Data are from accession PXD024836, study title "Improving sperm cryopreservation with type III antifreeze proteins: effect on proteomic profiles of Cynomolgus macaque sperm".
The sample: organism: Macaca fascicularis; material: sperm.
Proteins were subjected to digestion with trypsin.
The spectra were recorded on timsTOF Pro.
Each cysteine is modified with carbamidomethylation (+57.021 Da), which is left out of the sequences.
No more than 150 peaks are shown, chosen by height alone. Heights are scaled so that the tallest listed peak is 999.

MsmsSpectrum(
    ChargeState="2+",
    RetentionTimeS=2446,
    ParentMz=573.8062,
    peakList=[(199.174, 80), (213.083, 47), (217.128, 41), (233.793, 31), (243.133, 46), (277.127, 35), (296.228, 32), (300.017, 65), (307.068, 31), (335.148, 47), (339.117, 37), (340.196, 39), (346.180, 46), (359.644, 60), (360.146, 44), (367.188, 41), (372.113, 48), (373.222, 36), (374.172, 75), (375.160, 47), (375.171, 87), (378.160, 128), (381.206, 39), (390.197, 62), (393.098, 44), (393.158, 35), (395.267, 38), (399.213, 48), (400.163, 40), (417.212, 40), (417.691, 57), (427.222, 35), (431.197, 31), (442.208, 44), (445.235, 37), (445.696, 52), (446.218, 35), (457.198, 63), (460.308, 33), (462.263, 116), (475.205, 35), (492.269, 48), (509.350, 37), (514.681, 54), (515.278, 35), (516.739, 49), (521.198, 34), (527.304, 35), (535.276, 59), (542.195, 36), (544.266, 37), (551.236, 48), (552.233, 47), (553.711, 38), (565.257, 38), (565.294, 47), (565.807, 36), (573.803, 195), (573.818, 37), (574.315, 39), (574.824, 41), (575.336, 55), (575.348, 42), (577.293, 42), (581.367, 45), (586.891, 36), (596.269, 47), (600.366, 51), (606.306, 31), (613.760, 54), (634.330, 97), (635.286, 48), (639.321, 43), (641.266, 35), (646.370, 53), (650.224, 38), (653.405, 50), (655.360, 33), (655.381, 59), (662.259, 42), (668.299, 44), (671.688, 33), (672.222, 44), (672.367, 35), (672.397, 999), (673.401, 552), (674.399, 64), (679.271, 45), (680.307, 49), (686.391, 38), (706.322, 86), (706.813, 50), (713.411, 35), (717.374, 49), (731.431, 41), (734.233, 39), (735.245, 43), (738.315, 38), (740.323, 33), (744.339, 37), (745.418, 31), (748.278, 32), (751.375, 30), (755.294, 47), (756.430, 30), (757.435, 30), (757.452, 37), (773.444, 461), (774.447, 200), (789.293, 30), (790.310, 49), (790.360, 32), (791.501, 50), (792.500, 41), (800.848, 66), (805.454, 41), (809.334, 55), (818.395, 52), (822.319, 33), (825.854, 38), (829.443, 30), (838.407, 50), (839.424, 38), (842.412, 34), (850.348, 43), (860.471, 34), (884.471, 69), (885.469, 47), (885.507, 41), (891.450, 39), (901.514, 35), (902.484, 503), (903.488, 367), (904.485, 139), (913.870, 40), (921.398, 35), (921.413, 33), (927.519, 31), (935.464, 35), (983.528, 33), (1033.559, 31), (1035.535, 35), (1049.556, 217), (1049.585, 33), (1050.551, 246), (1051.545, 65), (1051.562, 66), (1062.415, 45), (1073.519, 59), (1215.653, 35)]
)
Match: PFETPLSSLR, probability 99%
Modified residues: none | Molecular formula: C52H83N13O16 | Calculated monoisotopic mass: 1145.6081 Da | Mass error: -8.9 ppm | Explained intensity: 45% | Bonds covered: 5 of 9
What each peak is:
* 462.26 = y4
* 672.40 = y6
* 773.44 = y7
* 902.48 = y8
* 1049.56 = y9
* 374.17 = b3
* 445.24 = y4-NH3
* 884.47 = y8-H2O
* 565.29 = precursor-NH3 2+
* 573.80 = precursor 2+
* 378.16 = int. FET
* 673.40 = y6 isotope
* 674.40 = y6 2nd isotope
* 774.45 = y7 isotope
* 885.47 = y8-H2O isotope
* 903.49 = y8 isotope
* 904.49 = y8 2nd isotope
* 1050.55 = y9 isotope
* 1051.56 = y9 2nd isotope